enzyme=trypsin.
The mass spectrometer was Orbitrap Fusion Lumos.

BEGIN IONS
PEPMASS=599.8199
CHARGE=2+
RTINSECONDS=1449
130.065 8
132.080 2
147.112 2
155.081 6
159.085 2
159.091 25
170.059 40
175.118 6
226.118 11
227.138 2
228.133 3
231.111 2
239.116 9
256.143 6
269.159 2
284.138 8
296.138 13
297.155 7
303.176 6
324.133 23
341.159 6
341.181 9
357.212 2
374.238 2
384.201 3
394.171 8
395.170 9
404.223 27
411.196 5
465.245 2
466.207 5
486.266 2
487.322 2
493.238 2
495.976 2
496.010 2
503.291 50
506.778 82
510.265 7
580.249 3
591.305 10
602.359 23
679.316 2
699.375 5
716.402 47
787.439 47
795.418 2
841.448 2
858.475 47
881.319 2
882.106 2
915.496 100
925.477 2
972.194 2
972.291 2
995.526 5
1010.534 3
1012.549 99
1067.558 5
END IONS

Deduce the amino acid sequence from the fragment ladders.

Precursor record: m/z 599.8199 | charge 2+ | neutral mass 1197.625 Da.

y-ion series, C-terminus onward, starting at 19.018 (water plus a proton):
y1 175.118: +156.100 = R
y? 303.176: +128.058 = maybe Q, or A + G; order not shown
y? 404.223: +101.047 = T
y? 503.291: +99.068 = V
y? 602.359: +99.068 = V
y? 716.402: +114.043 = N
y? 787.439: +71.037 = A
y? 858.475: +71.036 = A
y? 915.496: +57.021 = G
y? 1012.549: +97.053 = P
From: last y ion; to: whole peptide (MH+); difference: 186.08 = W

For the b series, read from the N-terminus and start from a proton (1.007):
b2 284.138: +283.131 = maybe P + W; order not shown
b3 341.159: +57.021 = G
b? 795.418: +454.259 = a stretch of undetermined residues

These steps get as far as WPGAANVVT[128.058 Da]R, leaving the gaps open.

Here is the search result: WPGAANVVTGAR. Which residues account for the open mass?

Gap 128.058 -> GA (128.059)
Its calculated mass is 1197.625 Da, and the precursor gives 1197.625.

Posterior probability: 99%
Assignments: 155.081 is int PG; 159.091 is imm(W); 175.118 is y_1; 226.118 is int PGA; 256.143 is a_2; 284.138 is b_2; 297.155 is int PGAA; 303.176 is y_3; 341.159 is b_3; 357.212 is int VVTG; 404.223 is y_4; 411.196 is int PGAAN; 486.266 is y_5-NH3; 503.291 is y_5; 506.778 is y_11^2+; 510.265 is int PGAANV; 580.249 is b_6-NH3; 591.305 is precursor-NH3^2+; 602.359 is y_6; 679.316 is b_7-NH3; 699.375 is y_7-NH3; 716.402 is y_7; 787.439 is y_8; 795.418 is b_8; 841.448 is y_9-NH3; 858.475 is y_9; 915.496 is y_10; 995.526 is y_11-NH3; 1012.549 is y_11